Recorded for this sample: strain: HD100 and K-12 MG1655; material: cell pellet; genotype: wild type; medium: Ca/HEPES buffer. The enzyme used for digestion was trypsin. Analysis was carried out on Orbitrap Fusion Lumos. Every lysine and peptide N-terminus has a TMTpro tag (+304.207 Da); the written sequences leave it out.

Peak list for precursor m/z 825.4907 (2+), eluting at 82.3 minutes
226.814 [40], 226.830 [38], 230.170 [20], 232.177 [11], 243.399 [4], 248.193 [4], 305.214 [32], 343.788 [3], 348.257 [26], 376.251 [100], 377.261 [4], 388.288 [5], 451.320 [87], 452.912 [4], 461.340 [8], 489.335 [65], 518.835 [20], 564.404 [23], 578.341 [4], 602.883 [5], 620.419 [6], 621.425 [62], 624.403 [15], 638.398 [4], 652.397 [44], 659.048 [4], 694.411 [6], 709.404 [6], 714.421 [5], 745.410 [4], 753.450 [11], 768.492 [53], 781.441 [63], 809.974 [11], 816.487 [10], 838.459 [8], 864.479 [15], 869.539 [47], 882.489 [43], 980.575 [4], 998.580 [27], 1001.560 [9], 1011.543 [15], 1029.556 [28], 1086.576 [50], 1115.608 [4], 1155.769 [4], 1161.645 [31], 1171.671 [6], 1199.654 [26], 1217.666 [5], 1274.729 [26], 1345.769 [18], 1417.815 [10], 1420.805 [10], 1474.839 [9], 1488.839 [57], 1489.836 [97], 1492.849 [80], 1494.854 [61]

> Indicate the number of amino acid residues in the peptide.
9 amino acid residues.

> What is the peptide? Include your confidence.
ALYETFGLK (near certain, 99%)

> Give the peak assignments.
376.251 -> b1 | 451.320 -> y1 | 489.335 -> b2 | 781.441 -> b4 | 621.425 -> y3 | 768.492 -> y4 | 1086.576 -> b7 | 869.539 -> y5 | 652.397 -> b3 | 882.489 -> b5 | 305.214 -> intact tag | 1161.645 -> y7 | 1029.556 -> b6 | 998.580 -> y6 | 1274.729 -> y8 | 1199.654 -> b8 | 348.257 -> a1 | 564.404 -> y2 | 864.479 -> b5-H2O | 1011.543 -> b6-H2O | 624.403 -> a3 | 753.450 -> a4 | 816.487 -> precursor-H2O++ | 1001.560 -> a6 | 461.340 -> a2 | 1171.671 -> a8 | 980.575 -> y6-H2O

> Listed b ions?
b1, b2, b3, b4, b5, b6, b7 and b8.